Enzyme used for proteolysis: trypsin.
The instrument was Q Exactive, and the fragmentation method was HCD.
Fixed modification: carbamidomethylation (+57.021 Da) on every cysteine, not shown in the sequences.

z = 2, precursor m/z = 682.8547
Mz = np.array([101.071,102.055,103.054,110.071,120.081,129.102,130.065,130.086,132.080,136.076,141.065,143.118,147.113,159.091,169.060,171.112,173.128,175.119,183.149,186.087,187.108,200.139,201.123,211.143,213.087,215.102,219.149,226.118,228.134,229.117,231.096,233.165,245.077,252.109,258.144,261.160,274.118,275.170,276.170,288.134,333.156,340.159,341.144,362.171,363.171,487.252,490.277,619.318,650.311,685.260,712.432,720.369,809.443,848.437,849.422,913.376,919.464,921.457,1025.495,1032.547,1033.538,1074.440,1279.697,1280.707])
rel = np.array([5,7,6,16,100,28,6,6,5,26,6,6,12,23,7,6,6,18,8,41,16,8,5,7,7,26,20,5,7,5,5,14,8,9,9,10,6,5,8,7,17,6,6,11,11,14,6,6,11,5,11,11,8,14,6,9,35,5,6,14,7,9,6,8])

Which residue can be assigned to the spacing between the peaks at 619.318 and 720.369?
The observed gap, 101.051, agrees with the residue mass of threonine (T), 101.048.

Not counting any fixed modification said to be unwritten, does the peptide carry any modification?
The answer is no.

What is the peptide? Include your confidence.
- ANFLAQTEALMR (very high, 99%)

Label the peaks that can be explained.
- 175.12: y1+ +R
- 490.28: y4+ +ALM
- 619.32: y5+ +E
- 720.37: y6+ +T
- 919.46: y8+ +AQ
- 1032.55: y9+ +L
- 186.09: b2+ +AN
- 333.16: b3+ +F
- 169.06: b2-NH3+
- 101.07: immonium Q
- 102.06: immonium E
- 120.08: immonium F